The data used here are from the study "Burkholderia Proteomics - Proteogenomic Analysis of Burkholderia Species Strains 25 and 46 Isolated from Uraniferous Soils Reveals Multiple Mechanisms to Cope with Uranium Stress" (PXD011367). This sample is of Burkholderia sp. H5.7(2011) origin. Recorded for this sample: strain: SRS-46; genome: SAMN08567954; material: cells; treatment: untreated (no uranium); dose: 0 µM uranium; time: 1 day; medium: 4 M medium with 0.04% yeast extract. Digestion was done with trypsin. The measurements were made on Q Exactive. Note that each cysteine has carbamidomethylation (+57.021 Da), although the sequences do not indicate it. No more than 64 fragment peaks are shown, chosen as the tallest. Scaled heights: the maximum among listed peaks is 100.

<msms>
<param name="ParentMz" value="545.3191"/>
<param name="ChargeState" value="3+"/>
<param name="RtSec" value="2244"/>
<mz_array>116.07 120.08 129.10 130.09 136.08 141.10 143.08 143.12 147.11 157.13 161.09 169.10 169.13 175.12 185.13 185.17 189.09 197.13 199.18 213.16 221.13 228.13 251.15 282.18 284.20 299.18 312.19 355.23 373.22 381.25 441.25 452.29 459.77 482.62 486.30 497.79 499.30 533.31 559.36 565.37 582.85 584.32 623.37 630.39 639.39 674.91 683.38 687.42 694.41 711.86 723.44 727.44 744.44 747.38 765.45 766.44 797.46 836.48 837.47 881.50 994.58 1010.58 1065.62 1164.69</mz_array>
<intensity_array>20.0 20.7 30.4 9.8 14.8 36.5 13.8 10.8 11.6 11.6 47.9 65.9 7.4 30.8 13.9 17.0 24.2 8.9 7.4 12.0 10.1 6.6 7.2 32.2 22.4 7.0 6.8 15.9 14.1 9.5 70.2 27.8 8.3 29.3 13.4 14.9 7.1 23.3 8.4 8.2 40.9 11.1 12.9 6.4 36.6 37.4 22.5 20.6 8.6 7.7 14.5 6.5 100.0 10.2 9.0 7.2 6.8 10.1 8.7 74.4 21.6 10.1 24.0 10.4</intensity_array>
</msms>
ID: TSPAIVAIHGGAGTILR [very strong, 99%]
Modified residues: none
Molecular formula: C72H124N22O21
Mass error: +2.6 ppm
Explained intensity: 71%
Bond coverage: 11 of 16
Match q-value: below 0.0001
Neutral mass: 1632.935 Da
Ion assignments: 175.12 [y1 +R] | 559.36 [y5] | 687.42 [y7 +GA] | 744.44 [y8 +G] | 881.50 [y9 +H] | 441.25 [y9++] | 994.58 [y10 +I] | 497.79 [y10++] | 1065.62 [y11 +A] | 533.31 [y11++] | 1164.69 [y12 +V] | 582.85 [y12++] | 639.39 [y13++ +I] | 674.91 [y14++ +A] | 723.44 [y15++ +P] | 482.62 [y15+++] | 189.09 [b2 +TS] | 161.09 [a2] | 141.10 [int(PA-CO)] | 157.13 [int(AI-CO)] | 169.10 [int(PA)] | 185.13 [int(AI)] | 185.17 [int(IV-CO)] | 213.16 [int(IV)] | 251.15 [int(IH)] | 282.18 [int(PAI)] | 284.20 [int(AIV)] | 355.23 [int(AIVA)] | 381.25 [int(PAIV)] | 452.29 [int(PAIVA)] | 565.37 [int(PAIVAI)]